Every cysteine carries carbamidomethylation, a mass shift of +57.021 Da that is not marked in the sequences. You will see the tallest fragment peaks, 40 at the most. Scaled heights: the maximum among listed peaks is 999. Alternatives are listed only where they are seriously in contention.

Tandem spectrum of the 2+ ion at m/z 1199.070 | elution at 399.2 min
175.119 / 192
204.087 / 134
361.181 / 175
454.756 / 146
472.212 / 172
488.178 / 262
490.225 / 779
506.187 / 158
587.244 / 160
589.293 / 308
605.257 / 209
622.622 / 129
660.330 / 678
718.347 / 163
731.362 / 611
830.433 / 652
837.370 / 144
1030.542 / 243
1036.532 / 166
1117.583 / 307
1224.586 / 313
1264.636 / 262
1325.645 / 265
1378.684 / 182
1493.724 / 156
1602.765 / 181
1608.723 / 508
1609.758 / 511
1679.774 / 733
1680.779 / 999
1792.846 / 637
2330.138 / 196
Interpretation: SGTEMVLADDNFSSIVAAVEEGR
Probability correct: 99%
PTMs: none | Formula: C100H161N27O39S | Calculated monoisotopic mass: 2396.1166 Da | Backbone bonds with an ion: 16 of 22 | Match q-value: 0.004 | Measured neutral mass: 2396.125 Da | Specificity: one end was not made by the enzyme | Residues whose order the peaks leave open: S1-M5, S14-I15, E21-G22
Ions assigned:
y1 175.119
y3 361.181
y4-H2O 472.212
b5-H2O 488.178
y4 490.225
b5 506.187
b6-H2O 587.244
y5 589.293
b6 605.257
y6 660.330
b7 718.347
y7 731.362
y8 830.433
y10 1030.542
y11 1117.583
y12 1264.636
y13 1378.684
y14 1493.724
y15 1608.723
y16 1679.774
y16 isotope 1680.779
y17 1792.846

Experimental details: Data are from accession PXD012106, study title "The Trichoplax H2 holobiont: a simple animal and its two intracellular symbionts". The analysed material came from Trichoplax sp. H2. Conditions of this sample: material: whole animals. The digestion used trypsin. Mass spectrometer Q Exactive, fragmentation HCD.